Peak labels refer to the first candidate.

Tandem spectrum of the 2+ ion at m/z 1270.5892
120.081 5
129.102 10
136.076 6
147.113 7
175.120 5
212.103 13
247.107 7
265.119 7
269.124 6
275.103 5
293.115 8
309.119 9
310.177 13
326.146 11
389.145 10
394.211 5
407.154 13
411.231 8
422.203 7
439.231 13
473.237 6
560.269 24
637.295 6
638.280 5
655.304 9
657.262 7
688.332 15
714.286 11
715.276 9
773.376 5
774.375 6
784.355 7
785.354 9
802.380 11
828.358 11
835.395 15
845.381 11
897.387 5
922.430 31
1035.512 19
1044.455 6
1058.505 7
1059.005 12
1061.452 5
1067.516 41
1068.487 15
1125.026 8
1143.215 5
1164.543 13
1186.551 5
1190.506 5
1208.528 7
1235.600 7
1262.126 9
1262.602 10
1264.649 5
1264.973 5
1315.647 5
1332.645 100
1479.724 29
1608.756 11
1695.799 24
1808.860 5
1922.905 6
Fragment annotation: y1 +K 147.113, y2 +Y 310.177, y3 +Y 473.237, y4 +S 560.269, y5 +Q 688.332, y6 +F 835.395, y7 +S 922.430, y8 +L 1035.512, y9 +E 1164.543, y10 +A 1235.600, y11 +P 1332.645, y12 +F 1479.724, y13 +E 1608.756, y14 +S 1695.799, y15 +L 1808.860, y17 +GG 1922.905, y19++ +PN 1067.516, b2 +EY 293.115, b3 +N 407.154, b8 845.381, b10 +SE 1061.452, b11 +F 1208.528, y1-H2O 129.102, y19-H2O++ 1058.505, y19-NH3++ 1059.005, b2-H2O 275.103, b3-H2O 389.145, b6-H2O 657.262, b7-H2O 714.286, b7-NH3 715.276, b8-NH3 828.358, b11-H2O 1190.506, a2 265.119, int(NP) 212.103, int(PNG) 269.124, int(NPN) 326.146, int(PNGGL) 439.231, imm F 120.081, imm Y 136.076
Top candidate: EYNPNGGLSEFPAELSFQSYYK 0.99
Theoretical neutral mass: 2539.1543 Da | Mass error: +3.7 ppm | Share of listed intensity explained: 76% | Protein match: Exosortase system-associated protein, TIGR04073 family (Amuc_0794, B2UQ93) | Residues: 116-137 | Observed mass: 2539.164 Da | Order not fixed by the main ion series: E1-Y2, P4-N5

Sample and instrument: Taxon: Akkermansia muciniphila ATCC BAA-835. Sample conditions: strain: MucT (ATCC BAA-835); material: cells; medium: basal medium; treatment: vehicle control; time: 12 h. The peptides come from proteins digested with trypsin. Peptides were fragmented with HCD and the spectra were recorded on Orbitrap Exploris 480.